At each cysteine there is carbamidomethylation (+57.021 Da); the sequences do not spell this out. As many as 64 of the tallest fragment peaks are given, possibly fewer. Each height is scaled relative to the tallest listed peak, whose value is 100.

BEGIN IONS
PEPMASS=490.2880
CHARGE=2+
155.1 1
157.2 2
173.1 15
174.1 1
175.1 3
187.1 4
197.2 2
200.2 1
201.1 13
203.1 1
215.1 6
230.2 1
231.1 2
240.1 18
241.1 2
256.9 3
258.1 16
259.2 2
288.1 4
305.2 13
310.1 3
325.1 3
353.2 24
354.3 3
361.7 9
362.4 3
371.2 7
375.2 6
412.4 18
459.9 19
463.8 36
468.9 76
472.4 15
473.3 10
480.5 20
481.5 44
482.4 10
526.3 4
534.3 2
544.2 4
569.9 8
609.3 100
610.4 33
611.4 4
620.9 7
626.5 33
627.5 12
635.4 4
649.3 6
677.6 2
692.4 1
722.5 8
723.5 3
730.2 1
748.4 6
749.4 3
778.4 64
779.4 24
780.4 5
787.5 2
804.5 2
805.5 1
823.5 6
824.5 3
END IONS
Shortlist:
1. [Carbamyl]-LTLPHSIR (confidence 80%)
Explained peaks:
ion	m/z
y1	175.1
b2-H2O	240.1
y4 2+	256.9
b2	258.1
y2	288.1
y5 2+	305.2
b3-H2O	353.2
b3-H2O 13C	354.3
y6 2+	361.7
b3	371.2
y3	375.2
y7 2+	412.4
p-H2O 2+	481.5
y5	609.3
y5 13C	610.4
y6	722.5
y6 13C	723.5
y7	823.5
y7 13C	824.5

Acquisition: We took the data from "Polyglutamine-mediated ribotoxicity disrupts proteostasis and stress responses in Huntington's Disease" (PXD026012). The study covers Homo sapiens and Mus musculus. The protease here was trypsin. Fragment m/z values are accurate only to about 0.5.